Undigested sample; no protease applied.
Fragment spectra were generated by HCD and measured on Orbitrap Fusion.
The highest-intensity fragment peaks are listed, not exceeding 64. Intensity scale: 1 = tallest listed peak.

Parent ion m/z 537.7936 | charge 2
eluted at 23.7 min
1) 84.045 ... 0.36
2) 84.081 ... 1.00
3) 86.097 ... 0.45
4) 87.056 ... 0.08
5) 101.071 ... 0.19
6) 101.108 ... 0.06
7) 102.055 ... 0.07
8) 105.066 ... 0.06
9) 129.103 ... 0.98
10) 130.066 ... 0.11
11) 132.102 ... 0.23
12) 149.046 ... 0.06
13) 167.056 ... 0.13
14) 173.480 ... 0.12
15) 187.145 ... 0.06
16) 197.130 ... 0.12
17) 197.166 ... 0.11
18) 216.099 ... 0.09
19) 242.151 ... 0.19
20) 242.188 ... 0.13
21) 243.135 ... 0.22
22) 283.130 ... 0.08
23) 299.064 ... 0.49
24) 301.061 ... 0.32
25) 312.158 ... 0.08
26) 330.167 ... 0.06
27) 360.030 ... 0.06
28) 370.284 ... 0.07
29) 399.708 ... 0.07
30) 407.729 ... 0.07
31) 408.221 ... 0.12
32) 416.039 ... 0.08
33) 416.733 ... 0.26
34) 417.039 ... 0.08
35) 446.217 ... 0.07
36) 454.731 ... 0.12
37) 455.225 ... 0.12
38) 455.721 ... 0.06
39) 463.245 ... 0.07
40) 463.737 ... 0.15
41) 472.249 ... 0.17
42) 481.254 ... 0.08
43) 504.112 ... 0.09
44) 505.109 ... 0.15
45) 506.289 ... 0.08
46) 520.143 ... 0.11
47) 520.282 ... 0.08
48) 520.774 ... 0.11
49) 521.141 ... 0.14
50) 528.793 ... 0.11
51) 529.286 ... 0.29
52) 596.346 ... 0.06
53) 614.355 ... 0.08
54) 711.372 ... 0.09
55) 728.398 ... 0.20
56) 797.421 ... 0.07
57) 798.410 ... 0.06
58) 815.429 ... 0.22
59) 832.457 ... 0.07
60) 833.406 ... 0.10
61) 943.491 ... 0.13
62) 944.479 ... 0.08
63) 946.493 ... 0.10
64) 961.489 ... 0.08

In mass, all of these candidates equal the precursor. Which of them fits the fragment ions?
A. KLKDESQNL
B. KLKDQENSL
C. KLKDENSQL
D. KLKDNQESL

C
The matched b and y ions number 8 for A, 7 for B, 11 for C and 7 for D.

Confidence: 99%
Identified fragments: 84.045 [immonium E-18] | 84.081 [immonium K-17] | 86.097 [immonium L/I] | 87.056 [immonium N] | 101.071 [immonium Q] | 101.108 [a(1)] | 102.055 [immonium E] | 132.102 [y(1)] | 242.151 [y(2)-18] | 242.188 [b(2)] | 243.135 [y(2)-17] | 330.167 [y(3)-17] | 370.284 [b(3)] | 399.708 [b(7)-17^2+] | 408.221 [b(7)^2+] | 463.245 [b(8)-18^2+] | 463.737 [b(8)-17^2+] | 472.249 [b(8)^2+] | 528.793 [parent-18^2+] | 529.286 [parent-17^2+] | 596.346 [b(5)-18] | 614.355 [b(5)] | 711.372 [b(6)-17] | 728.398 [b(6)] | 797.421 [b(7)-18] | 798.410 [b(7)-17] | 815.429 [b(7)] | 833.406 [y(7)] | 943.491 [b(8)] | 946.493 [y(8)]